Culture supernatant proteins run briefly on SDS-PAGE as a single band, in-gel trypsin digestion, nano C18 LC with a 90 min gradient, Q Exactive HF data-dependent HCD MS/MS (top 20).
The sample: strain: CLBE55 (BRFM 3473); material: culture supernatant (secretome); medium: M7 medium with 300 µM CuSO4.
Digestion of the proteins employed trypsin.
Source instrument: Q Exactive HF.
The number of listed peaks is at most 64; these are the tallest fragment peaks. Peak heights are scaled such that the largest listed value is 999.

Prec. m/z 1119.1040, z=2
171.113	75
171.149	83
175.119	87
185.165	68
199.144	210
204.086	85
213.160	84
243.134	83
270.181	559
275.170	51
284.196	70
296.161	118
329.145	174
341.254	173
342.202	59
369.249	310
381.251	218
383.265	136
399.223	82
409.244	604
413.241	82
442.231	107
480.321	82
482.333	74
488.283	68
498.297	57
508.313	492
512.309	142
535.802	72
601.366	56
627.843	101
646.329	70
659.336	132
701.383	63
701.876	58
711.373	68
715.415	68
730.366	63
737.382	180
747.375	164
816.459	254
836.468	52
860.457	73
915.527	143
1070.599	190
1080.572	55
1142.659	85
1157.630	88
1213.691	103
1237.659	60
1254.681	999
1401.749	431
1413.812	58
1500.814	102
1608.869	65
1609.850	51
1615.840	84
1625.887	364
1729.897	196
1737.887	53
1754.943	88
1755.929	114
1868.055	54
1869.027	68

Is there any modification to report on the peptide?
Yes. To be listed: cyclisation to pyroglutamate on the N-terminus.

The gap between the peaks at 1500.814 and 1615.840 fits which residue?
Here the gap is 115.026, a match for aspartate (D) with its residue mass of 115.027.

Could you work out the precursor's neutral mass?
Using (m/z − 1.00728) × 2, the mass is 2236.193 Da.

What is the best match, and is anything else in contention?
[Gln->pyro-Glu]-QAILVNDVFPSPLITGNKGDR
Chance of being right: 99%
Runners-up: nothing close

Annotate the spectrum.
y1 (175.12), int. LV-CO (185.17), int. LV (213.16), b3 (296.16), int. VND (329.15), a4 (381.25), b4 (409.24), int. LVND (442.23), a5 (480.32), b5 (508.31), y10^2 (535.80), y12^2 (627.84), y6 (646.33), y13^2 (701.38), y13^2 M+1 (701.88), b7 (737.38), y7 (747.38), y8 (860.46), y10 (1070.60), b10 (1080.57), y11 (1157.63), y12-NH3 (1237.66), y12 (1254.68), y13 (1401.75), y14 (1500.81), y15 (1615.84), y16 (1729.90)

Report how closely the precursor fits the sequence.
Compared with the calculated m/z (1119.0999), the error amounts to +3.7 ppm.

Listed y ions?
y1, y6, y7, y8, y10, y11, y12, y13, y14, y15 and y16.

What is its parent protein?
laccase (lac1, Q1W6B1), residues 44 to 64; the same sequence is also encoded elsewhere (other genes: 3).